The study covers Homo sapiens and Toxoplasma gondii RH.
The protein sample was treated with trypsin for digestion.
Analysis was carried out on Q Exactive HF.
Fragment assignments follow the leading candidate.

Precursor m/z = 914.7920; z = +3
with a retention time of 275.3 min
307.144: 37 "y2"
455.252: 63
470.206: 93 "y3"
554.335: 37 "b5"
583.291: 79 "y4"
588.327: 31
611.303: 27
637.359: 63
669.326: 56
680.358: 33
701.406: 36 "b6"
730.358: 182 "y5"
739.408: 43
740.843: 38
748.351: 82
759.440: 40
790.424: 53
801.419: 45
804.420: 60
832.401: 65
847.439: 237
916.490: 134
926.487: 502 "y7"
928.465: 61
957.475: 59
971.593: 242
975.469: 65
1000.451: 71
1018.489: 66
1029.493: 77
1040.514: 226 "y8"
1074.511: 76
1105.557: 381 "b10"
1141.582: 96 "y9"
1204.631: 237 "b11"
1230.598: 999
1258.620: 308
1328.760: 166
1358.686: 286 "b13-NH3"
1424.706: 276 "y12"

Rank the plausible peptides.
IPFPVFTTSDVNGPETNPVFLYC(cam)K [99%]

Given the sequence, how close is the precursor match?
The calculated m/z is 914.7876, so the error is +4.8 ppm.

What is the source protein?
Glutathione peroxidase (BN1205_080440, B9QEL4, Toxoplasma gondii), residues 235 to 258.

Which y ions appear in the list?
y2, y3, y4, y5, y7, y8, y9 and y12.